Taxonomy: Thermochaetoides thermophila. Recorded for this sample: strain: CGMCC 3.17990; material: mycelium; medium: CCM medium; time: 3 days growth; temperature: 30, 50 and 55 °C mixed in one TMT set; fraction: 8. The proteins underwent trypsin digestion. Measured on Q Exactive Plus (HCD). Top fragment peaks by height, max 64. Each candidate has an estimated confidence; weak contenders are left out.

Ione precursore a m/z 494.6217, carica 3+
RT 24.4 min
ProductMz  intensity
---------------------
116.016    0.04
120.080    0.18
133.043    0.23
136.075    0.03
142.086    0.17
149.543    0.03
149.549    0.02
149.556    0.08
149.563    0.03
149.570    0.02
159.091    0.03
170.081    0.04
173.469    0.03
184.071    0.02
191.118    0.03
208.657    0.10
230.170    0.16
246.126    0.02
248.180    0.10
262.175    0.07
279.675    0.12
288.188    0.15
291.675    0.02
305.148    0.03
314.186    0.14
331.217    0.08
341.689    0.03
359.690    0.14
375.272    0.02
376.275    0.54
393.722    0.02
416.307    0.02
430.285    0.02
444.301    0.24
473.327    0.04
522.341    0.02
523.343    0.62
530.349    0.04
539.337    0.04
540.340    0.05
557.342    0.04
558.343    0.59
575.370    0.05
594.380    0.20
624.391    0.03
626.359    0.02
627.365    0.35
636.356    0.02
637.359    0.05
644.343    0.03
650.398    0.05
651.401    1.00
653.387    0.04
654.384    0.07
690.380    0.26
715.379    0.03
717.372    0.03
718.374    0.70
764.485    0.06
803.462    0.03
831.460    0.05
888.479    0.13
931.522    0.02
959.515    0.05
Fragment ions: imm(F) 120.080, imm(C(cam)) 133.043, intact tag 230.170, y_2²⁺ 262.175, b_1 331.217, y_1 376.275, a_2 416.307, b_2 444.301, y_2 523.343, a_3 530.349, b_3 558.343, y_3 594.380, y_4 651.401, a_4 690.380, b_4 718.374, y_5 764.485, a_5 803.462, b_5 831.460, b_6 888.479, a_7 931.522, b_7 959.515
What it could be:
#1 (tmt)-TINC(cam)LGAFK(tmt)	99%
Chemical formula: C61[13C]8H114N14[15N]2O17S
Mass error: -3.0 ppm
Cleavages seen: 8 of 8
Precursor neutral mass: 1480.843 Da
Residues the ladder does not order: none